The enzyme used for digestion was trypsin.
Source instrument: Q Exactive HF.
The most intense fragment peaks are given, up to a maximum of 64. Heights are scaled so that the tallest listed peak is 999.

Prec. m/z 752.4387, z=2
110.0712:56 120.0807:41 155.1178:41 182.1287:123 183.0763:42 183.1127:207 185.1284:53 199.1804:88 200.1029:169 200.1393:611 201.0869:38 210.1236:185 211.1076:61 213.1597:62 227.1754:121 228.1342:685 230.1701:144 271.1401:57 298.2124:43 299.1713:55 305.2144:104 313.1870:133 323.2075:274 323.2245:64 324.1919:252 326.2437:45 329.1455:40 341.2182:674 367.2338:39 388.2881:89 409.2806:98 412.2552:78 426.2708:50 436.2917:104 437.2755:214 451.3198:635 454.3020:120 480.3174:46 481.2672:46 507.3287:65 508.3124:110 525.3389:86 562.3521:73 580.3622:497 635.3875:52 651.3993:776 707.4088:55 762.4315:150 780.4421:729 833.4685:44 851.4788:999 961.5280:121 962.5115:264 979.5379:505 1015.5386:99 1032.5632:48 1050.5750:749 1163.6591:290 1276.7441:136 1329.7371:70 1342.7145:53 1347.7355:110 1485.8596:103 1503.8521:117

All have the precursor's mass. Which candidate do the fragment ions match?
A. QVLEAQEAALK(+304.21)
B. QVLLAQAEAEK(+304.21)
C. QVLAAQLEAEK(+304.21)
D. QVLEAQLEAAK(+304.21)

The answer is B, QVLLAQAEAEK(+304.21).

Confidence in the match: confident
Peak annotations:
851.4788: y5
651.3993: y3
1050.5750: y7
780.4421: y4
228.1342: b2
341.2182: b3
451.3198: y1
200.1393: a2
979.5379: y6
580.3622: y2
1163.6591: y8
323.2075: b3-18
962.5115: y6-17
324.1919: b3-17
437.2755: b4-17
210.1236: b2-18
200.1029: internal AQ
762.4315: y4-18
1276.7441: y9
313.1870: internal LAQ
961.5280: y6-18
227.1754: internal LL
454.3020: b4
508.3124: b5-17
305.2144: tag ion
436.2917: b4-18
199.1804: internal LL-28
525.3389: b5
562.3521: y2-18
507.3287: b5-18
213.1597: internal VL
211.1076: b2-17
271.1401: internal AQA
707.4088: b7-17
185.1284: internal LA
635.3875: b6-18
426.2708: internal LLAQ
1032.5632: y7-18
481.2672: y6-18^2
326.2437: internal VLL
833.4685: y5-18
298.2124: internal LLA
183.0763: internal AE-18
329.1455: internal QAE
201.0869: internal AE